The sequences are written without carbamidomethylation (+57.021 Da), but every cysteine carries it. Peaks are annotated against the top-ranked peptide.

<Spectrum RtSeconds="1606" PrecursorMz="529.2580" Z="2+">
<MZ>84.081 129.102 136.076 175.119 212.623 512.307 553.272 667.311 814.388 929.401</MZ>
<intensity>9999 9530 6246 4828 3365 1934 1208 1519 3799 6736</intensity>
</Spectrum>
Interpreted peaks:
175.119	y1 +R
553.272	y5
667.311	y6 +N
814.388	y7 +F
929.401	y8 +D
84.081	imm K-NH3
Best candidate: KDFNSFGSR
ID confidence: 0.99
Mods: none | Molecular formula: C46H68N14O15 | Mass error: +2.4 ppm | Explained intensity: 57% | Observed mass: 1056.501 Da | Order not fixed by the main ion series: S5-S8

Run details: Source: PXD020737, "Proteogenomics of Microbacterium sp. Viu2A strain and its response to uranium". Sample organism: Microbacterium sp. Proteolysis: trypsin. MS/MS acquired on Q Exactive HF.